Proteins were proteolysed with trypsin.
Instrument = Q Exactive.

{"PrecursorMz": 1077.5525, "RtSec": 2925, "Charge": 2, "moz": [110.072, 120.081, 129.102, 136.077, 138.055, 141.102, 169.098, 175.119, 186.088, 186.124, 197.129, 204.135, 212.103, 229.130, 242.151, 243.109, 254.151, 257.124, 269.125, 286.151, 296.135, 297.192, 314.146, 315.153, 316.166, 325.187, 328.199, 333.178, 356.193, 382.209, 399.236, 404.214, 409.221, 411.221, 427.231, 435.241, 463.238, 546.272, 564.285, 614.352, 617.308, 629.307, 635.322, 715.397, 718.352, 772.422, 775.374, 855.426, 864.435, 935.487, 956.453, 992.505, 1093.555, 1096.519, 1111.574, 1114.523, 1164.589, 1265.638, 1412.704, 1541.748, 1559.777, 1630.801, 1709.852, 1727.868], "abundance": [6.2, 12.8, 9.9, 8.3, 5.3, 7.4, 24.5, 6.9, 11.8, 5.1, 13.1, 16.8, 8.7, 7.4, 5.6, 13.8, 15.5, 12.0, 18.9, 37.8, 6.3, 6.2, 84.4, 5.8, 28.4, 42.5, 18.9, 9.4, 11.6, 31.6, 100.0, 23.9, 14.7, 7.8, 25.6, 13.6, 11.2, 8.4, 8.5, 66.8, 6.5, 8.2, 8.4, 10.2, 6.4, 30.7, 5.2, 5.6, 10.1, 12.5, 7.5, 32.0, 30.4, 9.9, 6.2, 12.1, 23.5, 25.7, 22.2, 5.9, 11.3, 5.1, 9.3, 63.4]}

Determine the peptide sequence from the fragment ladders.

The precursor ion at m/z 1077.5525 carries charge 2+, so its neutral mass is 2153.090 Da.

y series, C-terminal residue first, counted from water plus a proton (19.018):
y2 204.135: +185.117 = a gap that may be G + K (this step gives no order)
y3 333.178: +129.043 = E
y4 404.214: +71.036 = A
y6 614.352: +210.138 = a gap that may be L/I + P (this step gives no order)
y7 715.397: +101.045 = T
y8 772.422: +57.025 = G
y9 935.487: +163.065 = Y
y10 992.505: +57.018 = G
y11 1093.555: +101.050 = T
y12 1164.589: +71.034 = A
y13 1265.638: +101.049 = T
y14 1412.704: +147.066 = F
y15 1559.777: +147.073 = F
y16 1630.801: +71.024 = A
y17 1727.868: +97.067 = P
End of the y ladder to MH+: 426.23 = a gap, not read here

b ions: N-terminus first, starting mass one proton (1.007):
b(n) 186.088: +185.081 = a gap that may be A + N, or G + Q (this step gives no order)
b(n) 257.124: +71.036 = A
b(n) 314.146: +57.022 = G
b(n) 427.231: +113.085 = L/I

From these steps alone: <gap 185.081>AGLPAFFTATGYGT<gap 210.138>AE<gap 185.117>. Mass does not tell L from I, so L stands for either.

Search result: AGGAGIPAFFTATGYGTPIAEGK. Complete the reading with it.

185.081 Da is AGG, whose residues add up to 185.080.
210.138 Da is PI, whose residues add up to 210.137.
185.117 Da is GK, whose residues add up to 185.116.
The whole peptide comes to 2153.079 Da, against 2153.090 measured.

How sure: confident, 99%
Identified fragments: 399.236 -> a6, 314.146 -> b5, 614.352 -> y6, 1727.868 -> y17, 286.151 -> a5, 992.505 -> y10, 772.422 -> y8, 1093.555 -> y11, 316.166 -> internal PAF, 1265.638 -> y13, 427.231 -> b6, 169.098 -> internal PA, 404.214 -> y4, 1164.589 -> y12, 1412.704 -> y14, 204.135 -> y2, 409.221 -> b6-18, 243.109 -> internal GGAG, 120.081 -> imm(F), 935.487 -> y9, 257.124 -> b4, 186.088 -> b3, 1559.777 -> y15, 463.238 -> internal PAFF, 715.397 -> y7, 864.435 -> y17^2+, 129.102 -> y1-18, 333.178 -> y3, 1709.852 -> y17-18, 564.285 -> internal PAFFT, 635.322 -> internal PAFFTA, 136.077 -> imm(Y), 411.221 -> internal PIAE, 229.130 -> a4, 141.102 -> internal PA-28, 296.135 -> b5-18, 242.151 -> internal AGI, 855.426 -> y17-18^2+, 186.124 -> y2-18, 1630.801 -> y16